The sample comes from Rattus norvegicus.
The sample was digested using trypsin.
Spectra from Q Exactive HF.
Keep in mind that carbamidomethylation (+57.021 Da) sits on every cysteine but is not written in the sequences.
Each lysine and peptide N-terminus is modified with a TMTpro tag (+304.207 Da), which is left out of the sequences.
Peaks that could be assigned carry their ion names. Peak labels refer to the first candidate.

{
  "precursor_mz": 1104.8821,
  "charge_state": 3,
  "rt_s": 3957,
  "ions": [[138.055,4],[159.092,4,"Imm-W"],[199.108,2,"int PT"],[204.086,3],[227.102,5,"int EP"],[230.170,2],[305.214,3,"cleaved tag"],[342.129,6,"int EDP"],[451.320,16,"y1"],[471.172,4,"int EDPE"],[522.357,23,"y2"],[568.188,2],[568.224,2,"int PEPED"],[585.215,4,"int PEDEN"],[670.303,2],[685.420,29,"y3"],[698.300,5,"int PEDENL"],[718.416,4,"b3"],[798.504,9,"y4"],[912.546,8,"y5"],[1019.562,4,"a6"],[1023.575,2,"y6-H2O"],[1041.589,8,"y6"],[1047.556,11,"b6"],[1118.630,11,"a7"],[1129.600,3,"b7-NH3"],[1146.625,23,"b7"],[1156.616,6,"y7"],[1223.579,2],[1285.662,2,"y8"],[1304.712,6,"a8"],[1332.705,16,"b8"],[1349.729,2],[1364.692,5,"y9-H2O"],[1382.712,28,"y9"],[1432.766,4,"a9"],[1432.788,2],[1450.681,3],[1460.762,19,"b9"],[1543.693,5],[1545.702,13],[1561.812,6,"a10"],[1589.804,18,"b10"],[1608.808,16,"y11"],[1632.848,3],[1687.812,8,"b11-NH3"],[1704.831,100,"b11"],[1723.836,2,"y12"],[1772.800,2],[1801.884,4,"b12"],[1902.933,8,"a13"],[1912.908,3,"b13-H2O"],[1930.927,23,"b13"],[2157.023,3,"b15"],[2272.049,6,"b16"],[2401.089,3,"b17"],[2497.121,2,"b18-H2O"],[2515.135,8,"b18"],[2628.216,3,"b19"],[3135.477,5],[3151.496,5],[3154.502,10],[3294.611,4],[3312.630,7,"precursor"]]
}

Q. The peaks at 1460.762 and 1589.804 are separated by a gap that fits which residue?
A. A difference of 129.042 is observed; it matches glutamate (E), residue mass 129.043.

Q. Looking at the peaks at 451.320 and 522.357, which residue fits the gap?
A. The gap equals 71.037 and corresponds to alanine (A), which has a residue mass of 71.037.

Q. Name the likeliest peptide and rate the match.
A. QREPTMVWQEDPEPEDENLYAK (confident, 99%)

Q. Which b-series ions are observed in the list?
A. b3, b6, b7, b8, b9, b10, b11, b12, b13, b15, b16, b17, b18 and b19.

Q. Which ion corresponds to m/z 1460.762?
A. The peak at m/z 1460.762 is the ion b9, which here means the first 9 residues (QREPTMVWQ), charge 1+.